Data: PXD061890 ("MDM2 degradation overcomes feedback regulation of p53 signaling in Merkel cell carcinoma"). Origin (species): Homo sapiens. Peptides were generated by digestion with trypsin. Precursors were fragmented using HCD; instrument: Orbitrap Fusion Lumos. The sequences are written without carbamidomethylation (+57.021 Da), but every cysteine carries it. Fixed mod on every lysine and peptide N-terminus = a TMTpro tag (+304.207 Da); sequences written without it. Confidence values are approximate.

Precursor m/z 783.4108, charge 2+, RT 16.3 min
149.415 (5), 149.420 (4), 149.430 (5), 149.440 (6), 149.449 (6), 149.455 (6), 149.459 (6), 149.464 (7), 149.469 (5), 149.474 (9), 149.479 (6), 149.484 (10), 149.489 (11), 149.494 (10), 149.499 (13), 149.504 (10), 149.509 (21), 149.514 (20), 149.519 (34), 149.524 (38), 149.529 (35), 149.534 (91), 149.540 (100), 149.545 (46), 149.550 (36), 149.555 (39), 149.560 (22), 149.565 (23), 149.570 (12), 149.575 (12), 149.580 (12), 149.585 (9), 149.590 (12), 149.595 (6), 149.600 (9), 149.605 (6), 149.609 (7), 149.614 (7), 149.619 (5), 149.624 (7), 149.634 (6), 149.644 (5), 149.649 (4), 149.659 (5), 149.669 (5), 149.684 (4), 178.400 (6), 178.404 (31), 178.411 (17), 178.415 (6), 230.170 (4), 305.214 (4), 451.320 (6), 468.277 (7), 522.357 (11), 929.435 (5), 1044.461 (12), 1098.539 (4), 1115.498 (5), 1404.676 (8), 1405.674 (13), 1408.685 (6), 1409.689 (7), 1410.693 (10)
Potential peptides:
#1 YNSMEDAK (prob. 90%)
Modifications: only the fixed ones
Precursor error: +1.2 ppm
Bonds covered: 4 of 7
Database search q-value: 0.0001
Protein's organism: Homo sapiens
Observed mass: 1564.807 Da
Matched peaks: 305.214 intact tag; 451.320 y1; 468.277 b1; 522.357 y2; 929.435 b5; 1044.461 b6; 1098.539 y7; 1115.498 b7